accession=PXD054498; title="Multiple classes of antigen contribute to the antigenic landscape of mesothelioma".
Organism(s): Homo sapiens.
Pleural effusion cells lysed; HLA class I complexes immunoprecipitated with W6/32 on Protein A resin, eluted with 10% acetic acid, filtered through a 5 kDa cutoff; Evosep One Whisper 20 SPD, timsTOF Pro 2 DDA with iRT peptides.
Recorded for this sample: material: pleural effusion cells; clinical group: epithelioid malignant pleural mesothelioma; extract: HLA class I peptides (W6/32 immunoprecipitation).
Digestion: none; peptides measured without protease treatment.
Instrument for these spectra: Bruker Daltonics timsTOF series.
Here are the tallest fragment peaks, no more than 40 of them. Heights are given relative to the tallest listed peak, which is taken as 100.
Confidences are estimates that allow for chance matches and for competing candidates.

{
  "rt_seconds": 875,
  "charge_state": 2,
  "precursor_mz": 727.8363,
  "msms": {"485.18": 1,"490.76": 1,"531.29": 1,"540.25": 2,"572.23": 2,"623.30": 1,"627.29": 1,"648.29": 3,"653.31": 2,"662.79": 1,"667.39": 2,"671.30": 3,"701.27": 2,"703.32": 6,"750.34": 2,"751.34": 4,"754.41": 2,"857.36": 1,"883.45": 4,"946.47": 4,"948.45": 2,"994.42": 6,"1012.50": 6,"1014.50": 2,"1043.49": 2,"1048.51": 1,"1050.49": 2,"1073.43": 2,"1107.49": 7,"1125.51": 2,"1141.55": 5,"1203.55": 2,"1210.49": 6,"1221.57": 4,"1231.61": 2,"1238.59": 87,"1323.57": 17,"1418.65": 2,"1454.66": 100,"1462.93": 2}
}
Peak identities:
ion	m/z
y5	667.39
y6	754.41
y7	883.45
y8	1012.50
y9	1141.55
y10	1238.59
b5	572.23
b6	701.27
b9	1073.43
b10	1210.49
b11	1323.57
y10-NH3	1221.57
b11-H2O²⁺	653.31
prec	1454.66
EPEE internal	485.18
Suggested sequence: SEPEEESERHIL, 99%
Modified residues: none; Elemental formula: C60H95N17O25; Monoisotopic mass: 1453.6685 Da; Matched intensity: 79%; Source protein: E3 ubiquitin-protein ligase RNF213 (RNF213, Q63HN8); Location: 1258-1269; Order taken from the database: S1-E2, E8-R9